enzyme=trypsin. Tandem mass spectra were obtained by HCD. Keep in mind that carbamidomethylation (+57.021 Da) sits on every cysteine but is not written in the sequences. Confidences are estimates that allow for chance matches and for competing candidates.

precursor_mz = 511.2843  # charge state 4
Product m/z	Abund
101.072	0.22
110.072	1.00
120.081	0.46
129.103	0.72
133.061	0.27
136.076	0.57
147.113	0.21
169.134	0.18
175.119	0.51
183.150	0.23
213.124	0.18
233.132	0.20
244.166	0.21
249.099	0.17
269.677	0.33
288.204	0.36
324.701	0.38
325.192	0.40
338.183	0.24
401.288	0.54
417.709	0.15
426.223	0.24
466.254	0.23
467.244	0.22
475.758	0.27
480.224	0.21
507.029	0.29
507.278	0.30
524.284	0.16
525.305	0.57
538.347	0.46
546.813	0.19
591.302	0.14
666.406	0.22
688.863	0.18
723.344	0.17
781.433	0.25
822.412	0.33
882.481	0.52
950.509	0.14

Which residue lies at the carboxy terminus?
Arginine [R].

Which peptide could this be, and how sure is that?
{"KEQPRPDVPITDQHILR": "99%"}

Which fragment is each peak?
110.072: imm(H) | 401.288: y3 | 882.481: y7 | 175.119: y1 | 538.347: y4 | 325.192: y5-NH3++ | 288.204: y2 | 269.677: y4++ | 507.278: precursor-NH3++++ M+1 | 507.029: precursor-NH3++++ | 475.758: b8++ | 781.433: y6 | 426.223: b7++ | 666.406: y5 | 467.244: b8-NH3++ | 101.072: imm(Q) | 546.813: y9++ | 688.863: b12++ | 524.284: b9++ | 417.709: b7-NH3++ | 950.509: b8

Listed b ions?
b7, b8, b9 and b12.

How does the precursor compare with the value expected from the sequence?
We calculate m/z 511.2840, so the error is +0.6 ppm.